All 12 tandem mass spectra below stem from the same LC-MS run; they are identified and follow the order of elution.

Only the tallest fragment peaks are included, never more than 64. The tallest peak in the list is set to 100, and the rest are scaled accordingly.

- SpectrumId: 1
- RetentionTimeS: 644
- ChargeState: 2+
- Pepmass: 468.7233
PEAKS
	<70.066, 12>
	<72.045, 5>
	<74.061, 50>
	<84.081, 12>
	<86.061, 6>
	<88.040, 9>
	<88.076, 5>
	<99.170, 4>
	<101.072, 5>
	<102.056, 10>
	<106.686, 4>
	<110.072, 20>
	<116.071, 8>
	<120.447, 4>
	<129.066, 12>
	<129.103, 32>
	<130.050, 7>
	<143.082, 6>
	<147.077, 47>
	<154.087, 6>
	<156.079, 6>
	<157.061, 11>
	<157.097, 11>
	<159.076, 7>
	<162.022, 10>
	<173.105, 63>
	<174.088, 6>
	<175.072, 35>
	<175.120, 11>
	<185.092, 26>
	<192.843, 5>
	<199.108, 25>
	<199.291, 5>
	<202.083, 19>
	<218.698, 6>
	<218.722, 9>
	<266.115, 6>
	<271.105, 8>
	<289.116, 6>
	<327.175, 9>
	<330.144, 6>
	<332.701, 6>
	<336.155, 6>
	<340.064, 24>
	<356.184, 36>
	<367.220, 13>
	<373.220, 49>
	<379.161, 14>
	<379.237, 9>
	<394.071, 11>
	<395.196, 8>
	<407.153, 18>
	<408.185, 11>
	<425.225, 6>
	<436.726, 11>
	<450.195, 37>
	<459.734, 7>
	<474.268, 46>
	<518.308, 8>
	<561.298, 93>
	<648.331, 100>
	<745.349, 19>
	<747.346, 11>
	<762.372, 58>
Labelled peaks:
175.120,y1+ +R
373.220,y3+ +PT
474.268,y4+ +T
561.298,y5+ +S
648.331,y6+ +S
762.372,y7+ +N
175.072,b2+ +SS
289.116,b3+ +N
745.349,y7-NH3+
157.061,b2-H2O+
271.105,b3-H2O+
147.077,a2+
174.088,internal-SN-CO
199.108,internal-TP
202.083,internal-SN
70.066,imm P
74.061,imm T
Ranking:
1) SSNSSTPTR (near certain, 99%)
Source protein: Golgin subfamily A member 4 (GOLGA4, Q13439) | Taxon: Homo sapiens | Precursor neutral mass: 935.432 Da

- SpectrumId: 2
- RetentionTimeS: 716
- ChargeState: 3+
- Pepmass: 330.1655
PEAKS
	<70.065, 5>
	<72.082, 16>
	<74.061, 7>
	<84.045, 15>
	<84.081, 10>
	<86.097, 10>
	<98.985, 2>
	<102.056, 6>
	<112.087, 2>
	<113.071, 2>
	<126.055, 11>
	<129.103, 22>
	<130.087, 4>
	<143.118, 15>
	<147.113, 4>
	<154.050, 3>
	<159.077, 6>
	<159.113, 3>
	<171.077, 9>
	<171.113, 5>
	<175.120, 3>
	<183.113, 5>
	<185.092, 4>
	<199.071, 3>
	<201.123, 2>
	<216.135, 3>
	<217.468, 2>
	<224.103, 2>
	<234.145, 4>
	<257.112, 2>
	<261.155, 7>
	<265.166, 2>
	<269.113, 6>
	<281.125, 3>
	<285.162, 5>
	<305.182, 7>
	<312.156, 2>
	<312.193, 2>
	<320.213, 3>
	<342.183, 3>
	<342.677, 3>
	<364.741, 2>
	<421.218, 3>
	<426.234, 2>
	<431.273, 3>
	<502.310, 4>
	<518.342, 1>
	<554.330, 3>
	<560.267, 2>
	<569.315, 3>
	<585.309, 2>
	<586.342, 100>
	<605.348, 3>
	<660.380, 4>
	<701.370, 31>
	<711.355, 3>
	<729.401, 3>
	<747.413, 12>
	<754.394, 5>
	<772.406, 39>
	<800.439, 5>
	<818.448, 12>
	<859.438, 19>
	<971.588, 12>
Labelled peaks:
175.120,y1+ +R
265.166,y4++ +PRT
586.342,y5+ +G
701.370,y6+ +D
772.406,y7+ +A
859.438,y8+ +S
569.315,y5-NH3+
285.162,y5-NH3++
342.183,y6-H2O++
342.677,y6-NH3++
754.394,y7-H2O+
421.218,y8-H2O++
199.071,b2-H2O+
102.056,a1+
159.077,internal-SA
70.065,imm P
74.061,imm T
84.045,imm E-H2O
112.087,imm R-NH3
Ranking:
1) ESADGPRTR (near certain, 99%)
Source protein: KICSTOR complex protein SZT2 (SZT2, Q5T011) | Taxon: Homo sapiens | Precursor neutral mass: 987.475 Da
Looks chimeric with: AVASGTAKGAR, 3+, precursor 330.19. Ions: b2+ 171.113, y4+ 431.273, y5+ 502.310, y7+ 660.380, y8+ 747.413, y9+ 818.448

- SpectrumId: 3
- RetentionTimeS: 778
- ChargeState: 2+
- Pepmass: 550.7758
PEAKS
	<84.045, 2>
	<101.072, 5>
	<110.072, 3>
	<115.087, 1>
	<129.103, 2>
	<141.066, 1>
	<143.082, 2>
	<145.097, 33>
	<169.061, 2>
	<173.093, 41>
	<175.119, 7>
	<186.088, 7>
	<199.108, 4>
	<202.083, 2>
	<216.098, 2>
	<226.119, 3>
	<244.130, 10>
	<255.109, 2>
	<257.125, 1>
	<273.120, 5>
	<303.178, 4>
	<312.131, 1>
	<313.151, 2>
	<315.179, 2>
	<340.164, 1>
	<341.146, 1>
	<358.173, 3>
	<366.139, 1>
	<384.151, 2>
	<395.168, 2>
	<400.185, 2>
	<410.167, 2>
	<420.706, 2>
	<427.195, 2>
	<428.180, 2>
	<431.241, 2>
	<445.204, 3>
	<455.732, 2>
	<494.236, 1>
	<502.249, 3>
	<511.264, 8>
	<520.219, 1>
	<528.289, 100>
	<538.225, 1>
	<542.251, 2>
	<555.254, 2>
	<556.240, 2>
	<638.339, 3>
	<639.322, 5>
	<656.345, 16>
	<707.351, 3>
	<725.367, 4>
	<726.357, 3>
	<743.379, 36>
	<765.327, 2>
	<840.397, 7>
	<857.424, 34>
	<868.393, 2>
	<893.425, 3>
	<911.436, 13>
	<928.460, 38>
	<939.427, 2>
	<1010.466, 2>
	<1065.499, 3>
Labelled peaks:
175.119,y1+ +R
303.178,y2+ +Q
431.241,y3+ +Q
528.289,y4+ +P
656.345,y5+ +Q
743.379,y6+ +S
857.424,y7+ +N
928.460,y8+ +A
173.093,b2+ +TA
244.130,b3+ +A
358.173,b4+ +N
445.204,b5+ +S
511.264,y4-NH3+
639.322,y5-NH3+
725.367,y6-H2O+
726.357,y6-NH3+
840.397,y7-NH3+
420.706,y7-NH3++
911.436,y8-NH3+
455.732,y8-H2O++
226.119,b3-H2O+
340.164,b4-H2O+
341.146,b4-NH3+
427.195,b5-H2O+
428.180,b5-NH3+
555.254,b6-H2O+
556.240,b6-NH3+
145.097,a2+
115.087,internal-AA-CO
143.082,internal-AA
186.088,internal-AN
202.083,internal-NS
216.098,internal-SQ
255.109,internal-ANS-H2O
257.125,internal-QQ
273.120,internal-ANS
313.151,internal-SQP
84.045,imm Q-NH3
101.072,imm Q
Ranking:
1) TAANSQPQQR (near certain, 99%)
Source protein: Nuclear receptor coactivator 5 (NCOA5, Q9HCD5) | Taxon: Homo sapiens | Precursor neutral mass: 1099.537 Da

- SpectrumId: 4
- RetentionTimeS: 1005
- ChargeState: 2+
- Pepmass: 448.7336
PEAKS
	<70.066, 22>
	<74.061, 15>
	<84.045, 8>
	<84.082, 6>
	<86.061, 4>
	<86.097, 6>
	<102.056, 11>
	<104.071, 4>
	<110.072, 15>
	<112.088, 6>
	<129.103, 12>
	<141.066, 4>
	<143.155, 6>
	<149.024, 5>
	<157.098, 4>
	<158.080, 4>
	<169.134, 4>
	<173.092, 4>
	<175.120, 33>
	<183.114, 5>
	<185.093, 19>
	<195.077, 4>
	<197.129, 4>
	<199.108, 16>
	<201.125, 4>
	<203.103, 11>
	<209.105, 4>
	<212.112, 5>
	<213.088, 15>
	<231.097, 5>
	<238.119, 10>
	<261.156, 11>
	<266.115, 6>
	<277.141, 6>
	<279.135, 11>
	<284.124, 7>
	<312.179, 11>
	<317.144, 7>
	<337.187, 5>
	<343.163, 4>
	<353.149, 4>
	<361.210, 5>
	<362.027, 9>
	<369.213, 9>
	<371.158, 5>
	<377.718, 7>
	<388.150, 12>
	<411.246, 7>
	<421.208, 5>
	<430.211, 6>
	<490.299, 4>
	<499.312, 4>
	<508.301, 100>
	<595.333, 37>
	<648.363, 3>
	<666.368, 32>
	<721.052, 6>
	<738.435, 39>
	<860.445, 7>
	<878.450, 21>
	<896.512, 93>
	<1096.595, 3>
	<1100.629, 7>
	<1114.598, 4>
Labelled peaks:
175.120,y1+ +R
312.179,y2+ +H
411.246,y3+ +V
508.301,y4+ +P
595.333,y5+ +S
666.368,y6+ +A
231.097,b2+ +ET
648.363,y6-H2O+
213.088,b2-H2O+
284.124,b3-H2O+
371.158,b4-H2O+
102.056,a1+
203.103,a2+
157.098,internal-SP-CO
169.134,internal-PV-CO
173.092,internal-TA
185.093,internal-SP
197.129,internal-PV
70.066,imm P
74.061,imm T
84.045,imm E-H2O
110.072,imm H
112.088,imm R-NH3
Ranking:
1) ETASPVHR (near certain, 99%)
Source protein: Ras-responsive element-binding protein 1 (RREB1, Q92766) | Taxon: Homo sapiens | Precursor neutral mass: 895.453 Da

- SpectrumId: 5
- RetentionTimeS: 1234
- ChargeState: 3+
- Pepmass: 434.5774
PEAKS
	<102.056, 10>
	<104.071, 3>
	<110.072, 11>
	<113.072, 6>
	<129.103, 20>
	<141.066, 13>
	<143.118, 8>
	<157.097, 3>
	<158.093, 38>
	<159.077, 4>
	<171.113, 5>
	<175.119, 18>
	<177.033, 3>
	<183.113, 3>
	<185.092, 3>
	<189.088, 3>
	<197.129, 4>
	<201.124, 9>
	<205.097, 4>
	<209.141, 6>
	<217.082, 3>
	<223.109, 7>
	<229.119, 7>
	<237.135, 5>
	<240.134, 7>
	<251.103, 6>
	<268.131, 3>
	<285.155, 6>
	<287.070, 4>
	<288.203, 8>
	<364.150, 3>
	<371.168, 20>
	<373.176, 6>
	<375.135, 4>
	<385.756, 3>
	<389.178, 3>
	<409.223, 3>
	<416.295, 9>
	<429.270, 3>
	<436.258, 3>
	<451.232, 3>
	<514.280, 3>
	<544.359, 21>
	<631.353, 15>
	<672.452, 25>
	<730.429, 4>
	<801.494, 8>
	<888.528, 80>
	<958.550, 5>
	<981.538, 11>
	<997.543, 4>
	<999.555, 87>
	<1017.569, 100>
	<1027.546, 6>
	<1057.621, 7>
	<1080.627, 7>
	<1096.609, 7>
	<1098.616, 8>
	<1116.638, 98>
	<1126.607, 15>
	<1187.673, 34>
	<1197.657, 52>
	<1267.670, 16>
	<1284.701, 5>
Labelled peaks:
175.119,y1+ +R
288.203,y2+ +L
416.295,y3+ +K
544.359,y4+ +Q
672.452,y5+ +K
801.494,y6+ +E
888.528,y7+ +S
1017.569,y8+ +E
1116.638,y9+ +V
1187.673,y10+ +A
285.155,b3+ +NAV
436.258,y7-NH3++
999.555,y8-H2O+
1098.616,y9-H2O+
268.131,b3-NH3+
158.093,a2+
143.118,internal-AV-CO
171.113,internal-AV
189.088,internal-ES-CO
201.124,internal-VE-CO
217.082,internal-ES
229.119,internal-VE
102.056,imm E
Ranking:
1) NAVESEKQKLR (near certain, 99%)
Source protein: Kinesin light chain 1 (KLC1, Q07866) | Taxon: Homo sapiens | Precursor neutral mass: 1300.710 Da

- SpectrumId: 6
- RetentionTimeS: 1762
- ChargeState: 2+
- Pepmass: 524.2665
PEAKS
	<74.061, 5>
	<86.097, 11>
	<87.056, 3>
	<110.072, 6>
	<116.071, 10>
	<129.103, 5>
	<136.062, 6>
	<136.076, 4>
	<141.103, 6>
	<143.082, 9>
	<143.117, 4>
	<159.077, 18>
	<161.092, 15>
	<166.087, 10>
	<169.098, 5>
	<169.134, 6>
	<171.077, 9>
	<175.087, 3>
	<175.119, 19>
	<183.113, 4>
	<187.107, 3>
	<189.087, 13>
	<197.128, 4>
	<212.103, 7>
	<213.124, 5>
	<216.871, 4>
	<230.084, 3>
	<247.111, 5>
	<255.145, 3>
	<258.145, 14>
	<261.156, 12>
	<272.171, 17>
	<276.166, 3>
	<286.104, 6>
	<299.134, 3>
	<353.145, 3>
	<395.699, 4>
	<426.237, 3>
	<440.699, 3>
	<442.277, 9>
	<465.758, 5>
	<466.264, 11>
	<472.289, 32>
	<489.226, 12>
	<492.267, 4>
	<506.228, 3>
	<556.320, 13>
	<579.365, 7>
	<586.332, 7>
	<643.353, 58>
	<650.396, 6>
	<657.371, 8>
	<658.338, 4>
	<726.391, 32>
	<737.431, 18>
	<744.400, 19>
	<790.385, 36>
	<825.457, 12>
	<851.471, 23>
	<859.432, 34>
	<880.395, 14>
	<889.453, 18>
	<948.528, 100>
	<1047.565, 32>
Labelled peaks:
175.119,y1+ +R
276.166,y2+ +T
472.289,y4+ +PV
586.332,y5+ +N
643.353,y6+ +G
790.385,y7+ +M[+15.9949]
395.699,y7++
889.453,y8+ +V
159.077,b2+ +SA
258.145,b3+ +V
726.391,y7-CH4SO+
825.457,y8-CH4SO+
492.267,p-CH4SO++
74.061,imm T
87.056,imm N
Ranking:
1) SAVM[+15.9949]GNPVTR (near certain, 99%)
Source protein: SCY1-like protein 2 (SCYL2, Q6P3W7) | Taxon: Homo sapiens | Precursor neutral mass: 1046.518 Da

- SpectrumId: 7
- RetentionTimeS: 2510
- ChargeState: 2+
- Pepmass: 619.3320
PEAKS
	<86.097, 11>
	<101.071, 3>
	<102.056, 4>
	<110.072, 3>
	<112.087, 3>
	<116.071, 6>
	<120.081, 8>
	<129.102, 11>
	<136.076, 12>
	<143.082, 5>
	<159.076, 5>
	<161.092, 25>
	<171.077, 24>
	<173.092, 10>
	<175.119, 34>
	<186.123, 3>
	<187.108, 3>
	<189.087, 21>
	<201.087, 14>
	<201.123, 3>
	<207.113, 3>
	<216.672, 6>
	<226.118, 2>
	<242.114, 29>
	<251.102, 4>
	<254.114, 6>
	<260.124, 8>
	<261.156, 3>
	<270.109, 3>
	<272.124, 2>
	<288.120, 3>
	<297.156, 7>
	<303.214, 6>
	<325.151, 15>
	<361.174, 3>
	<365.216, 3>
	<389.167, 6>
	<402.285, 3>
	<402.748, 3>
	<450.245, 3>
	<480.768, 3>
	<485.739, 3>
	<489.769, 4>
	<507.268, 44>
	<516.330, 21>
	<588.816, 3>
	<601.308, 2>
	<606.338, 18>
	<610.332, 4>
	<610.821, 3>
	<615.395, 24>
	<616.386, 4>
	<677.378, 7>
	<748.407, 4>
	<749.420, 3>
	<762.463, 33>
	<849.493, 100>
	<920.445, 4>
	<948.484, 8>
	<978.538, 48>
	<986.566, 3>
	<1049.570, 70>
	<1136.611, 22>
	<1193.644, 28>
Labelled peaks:
175.119,y1+ +R
303.214,y2+ +K
402.285,y3+ +V
516.330,y4+ +N
615.395,y5+ +V
762.463,y6+ +F
849.493,y7+ +S
978.538,y8+ +E
489.769,y8++
1049.570,y9+ +A
1136.611,y10+ +S
189.087,b2+ +TS
260.124,b3+ +A
389.167,b4+ +E
480.768,y8-H2O++
171.077,b2-H2O+
242.114,b3-H2O+
161.092,a2+
361.174,a4+
610.332,p-H2O++
610.821,p-NH3++
159.076,internal-SA
173.092,internal-AE-CO
201.087,internal-AE
270.109,internal-SAE-H2O
288.120,internal-SAE
102.056,imm E
112.087,imm R-NH3
120.081,imm F
Ranking:
1) TSAESFVNVKR (near certain, 99%)
Source protein: Ras-related protein Rab-35 (RAB35, Q15286) | Taxon: Homo sapiens | Precursor neutral mass: 1236.649 Da

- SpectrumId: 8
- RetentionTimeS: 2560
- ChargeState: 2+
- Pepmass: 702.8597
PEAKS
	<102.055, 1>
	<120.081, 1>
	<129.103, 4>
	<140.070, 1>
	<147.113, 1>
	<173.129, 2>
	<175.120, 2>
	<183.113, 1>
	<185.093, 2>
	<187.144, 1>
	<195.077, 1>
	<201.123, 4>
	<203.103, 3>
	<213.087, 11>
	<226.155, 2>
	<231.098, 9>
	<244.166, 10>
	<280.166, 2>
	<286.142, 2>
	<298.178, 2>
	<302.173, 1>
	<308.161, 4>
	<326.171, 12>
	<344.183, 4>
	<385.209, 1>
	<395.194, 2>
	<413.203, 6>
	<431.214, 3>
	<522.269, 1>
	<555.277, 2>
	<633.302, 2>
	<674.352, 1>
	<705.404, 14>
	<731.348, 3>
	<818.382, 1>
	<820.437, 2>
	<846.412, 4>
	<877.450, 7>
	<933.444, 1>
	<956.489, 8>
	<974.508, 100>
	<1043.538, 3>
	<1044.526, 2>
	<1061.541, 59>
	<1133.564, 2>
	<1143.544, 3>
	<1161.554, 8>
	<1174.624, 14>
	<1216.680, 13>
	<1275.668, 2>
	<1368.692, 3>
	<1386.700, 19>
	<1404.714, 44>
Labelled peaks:
147.113,y1+ +K
244.166,y2+ +P
705.404,y6+
820.437,y7+ +D
877.450,y8+ +G
974.508,y9+ +P
1061.541,y10+ +S
1174.624,y11+ +I
1275.668,y12+ +T
231.098,b2+ +ET
344.183,b3+ +I
431.214,b4+ +S
1161.554,b11+
129.103,y1-H2O+
226.155,y2-H2O+
956.489,y9-H2O+
1043.538,y10-H2O+
522.269,y10-H2O++
213.087,b2-H2O+
326.171,b3-H2O+
413.203,b4-H2O+
1143.544,b11-H2O+
102.055,a1+
203.103,a2+
1133.564,a11+
1404.714,p+
173.129,internal-IS-CO
183.113,internal-IS-H2O
185.093,internal-SP
201.123,internal-IS
280.166,internal-ISP-H2O
298.178,internal-ISP
302.173,internal-TIS
120.081,imm F
Ranking:
1) ETISPGDGRTFPK (near certain, 99%)
Precursor neutral mass: 1403.705 Da

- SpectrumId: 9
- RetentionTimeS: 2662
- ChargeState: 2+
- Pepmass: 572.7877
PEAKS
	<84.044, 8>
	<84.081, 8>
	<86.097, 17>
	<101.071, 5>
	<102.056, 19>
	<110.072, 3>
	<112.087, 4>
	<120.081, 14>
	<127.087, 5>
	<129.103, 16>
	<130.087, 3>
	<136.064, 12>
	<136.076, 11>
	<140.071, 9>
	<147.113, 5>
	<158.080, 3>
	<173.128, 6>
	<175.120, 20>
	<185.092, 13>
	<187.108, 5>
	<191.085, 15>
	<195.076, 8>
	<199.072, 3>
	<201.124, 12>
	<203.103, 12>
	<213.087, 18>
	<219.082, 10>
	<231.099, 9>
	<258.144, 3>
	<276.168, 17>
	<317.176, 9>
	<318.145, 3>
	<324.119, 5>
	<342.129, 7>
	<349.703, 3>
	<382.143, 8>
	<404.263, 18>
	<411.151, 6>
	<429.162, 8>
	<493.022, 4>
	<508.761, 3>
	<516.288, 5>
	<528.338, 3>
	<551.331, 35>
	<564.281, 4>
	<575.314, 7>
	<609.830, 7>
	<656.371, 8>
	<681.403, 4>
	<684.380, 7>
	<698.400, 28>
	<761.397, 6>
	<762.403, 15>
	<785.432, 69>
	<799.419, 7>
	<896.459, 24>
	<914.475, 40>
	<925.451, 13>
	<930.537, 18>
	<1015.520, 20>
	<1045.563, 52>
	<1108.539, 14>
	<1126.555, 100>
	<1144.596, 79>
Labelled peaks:
175.120,y1+ +R
276.168,y2+ +T
404.263,y3+ +K
551.331,y4+ +F
698.400,y5+ +F
349.703,y5++
785.432,y6+ +S
914.475,y7+ +E
1015.520,y8+ +T
231.099,b2+ +ET
896.459,y7-H2O+
213.087,b2-H2O+
342.129,b3-H2O+
429.162,b4-H2O+
102.056,a1+
203.103,a2+
84.044,imm E-H2O
84.081,imm K-NH3
112.087,imm R-NH3
120.081,imm F
Ranking:
1) ETESFFKTR (near certain, 99%)
Source protein: Intermediate filament family orphan 2 (IFFO2, Q5TF58) | Taxon: Homo sapiens | Precursor neutral mass: 1143.561 Da

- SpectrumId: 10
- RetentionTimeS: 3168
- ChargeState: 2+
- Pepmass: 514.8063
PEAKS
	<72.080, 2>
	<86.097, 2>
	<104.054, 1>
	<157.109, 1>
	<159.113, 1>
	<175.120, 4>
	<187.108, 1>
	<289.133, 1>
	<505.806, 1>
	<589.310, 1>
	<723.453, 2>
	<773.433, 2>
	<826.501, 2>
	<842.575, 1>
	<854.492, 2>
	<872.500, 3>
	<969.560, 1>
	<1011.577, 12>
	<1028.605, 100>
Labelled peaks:
175.120,y1+ +R
589.310,y5+
773.433,y7+ +AL
872.500,y8+ +V
723.453,b7+
854.492,b8+ +M
157.109,y1-H2O+
289.133,y2-NH3+
826.501,a8+
505.806,p-H2O++
1028.605,p+
72.080,imm V
86.097,imm L/I
104.054,imm M
Ranking:
1) RVALPSVMR (near certain, 99%)
Source protein: Mucolipin-1 (MCOLN1, Q9GZU1) | Taxon: Homo sapiens | Precursor neutral mass: 1027.598 Da

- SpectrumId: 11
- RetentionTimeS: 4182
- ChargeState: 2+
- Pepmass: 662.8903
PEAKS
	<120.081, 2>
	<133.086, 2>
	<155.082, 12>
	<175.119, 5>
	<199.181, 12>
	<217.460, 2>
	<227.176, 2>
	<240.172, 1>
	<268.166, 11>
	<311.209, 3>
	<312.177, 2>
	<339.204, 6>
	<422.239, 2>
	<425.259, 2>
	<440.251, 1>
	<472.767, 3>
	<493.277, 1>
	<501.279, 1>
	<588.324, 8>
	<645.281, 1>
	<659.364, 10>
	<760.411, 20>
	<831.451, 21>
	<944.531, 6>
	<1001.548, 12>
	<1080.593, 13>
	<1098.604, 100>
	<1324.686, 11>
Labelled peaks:
175.119,y1+ +R
312.177,y2+ +H
425.259,y3+ +I
588.324,y4+ +Y
659.364,y5+ +A
760.411,y6+ +T
831.451,y7+ +A
944.531,y8+ +L
472.767,y8++
1001.548,y9+ +G
501.279,y9++
1098.604,y10+ +P
227.176,b2+ +LI
1080.593,y10-H2O+
199.181,a2+
155.082,internal-PG
268.166,internal-IPG
339.204,internal-PGLA
440.251,internal-PGLAT
Ranking:
1) LIPGLATAYIHR (near certain, 99%)
Source protein: NADH dehydrogenase [ubiquinone] 1 alpha subcomplex subunit 1 (NDUFA1, O15239) | Taxon: Homo sapiens | Precursor neutral mass: 1323.766 Da

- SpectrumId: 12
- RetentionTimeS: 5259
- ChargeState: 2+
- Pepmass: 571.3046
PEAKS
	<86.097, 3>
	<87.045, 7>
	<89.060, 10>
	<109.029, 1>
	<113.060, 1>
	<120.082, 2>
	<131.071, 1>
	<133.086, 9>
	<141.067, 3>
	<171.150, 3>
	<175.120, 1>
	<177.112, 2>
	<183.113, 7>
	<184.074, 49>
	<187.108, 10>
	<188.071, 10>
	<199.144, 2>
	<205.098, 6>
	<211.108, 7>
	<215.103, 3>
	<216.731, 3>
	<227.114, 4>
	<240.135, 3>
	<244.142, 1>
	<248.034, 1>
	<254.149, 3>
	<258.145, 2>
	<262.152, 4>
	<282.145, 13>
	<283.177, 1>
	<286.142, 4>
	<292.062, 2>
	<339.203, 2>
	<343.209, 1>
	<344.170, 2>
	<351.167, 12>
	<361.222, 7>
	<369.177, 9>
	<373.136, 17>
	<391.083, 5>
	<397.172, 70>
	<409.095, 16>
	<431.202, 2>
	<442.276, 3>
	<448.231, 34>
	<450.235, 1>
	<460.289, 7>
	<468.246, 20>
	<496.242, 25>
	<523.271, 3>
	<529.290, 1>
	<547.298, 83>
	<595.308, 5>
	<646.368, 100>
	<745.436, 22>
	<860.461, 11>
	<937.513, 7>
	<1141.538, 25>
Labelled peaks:
205.098,y1+ +W
448.231,y3+ +SR
547.298,y4+ +V
646.368,y5+ +V
745.436,y6+ +V
860.461,y7+ +D
211.108,b2+ +[-17.0265]-QV
282.145,b3+ +A
397.172,b4+ +D
496.242,b5+ +V
595.308,b6+ +V
937.513,b9+ +VSR
344.170,y2-NH3+
431.202,y3-NH3+
529.290,y4-H2O+
183.113,a2+
254.149,a3+
369.177,a4+
468.246,a5+
171.150,internal-VV-CO
187.108,internal-VS
199.144,internal-VV
215.103,internal-DV
244.142,internal-SR
286.142,internal-VAD
343.209,internal-VSR
442.276,internal-VVSR
Ranking:
1) [-17.0265]-QVADVVVSRW (near certain, 99%)
Source protein: Fatty acid synthase (FASN, P49327) | Taxon: Homo sapiens | Precursor neutral mass: 1140.595 Da

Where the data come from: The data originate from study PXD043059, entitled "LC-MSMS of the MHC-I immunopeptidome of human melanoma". Source species: Homo sapiens. Sample conditions: extract: MHC class I immunoprecipitated peptides. Protease: none. Mass spectrometer: orbitrap.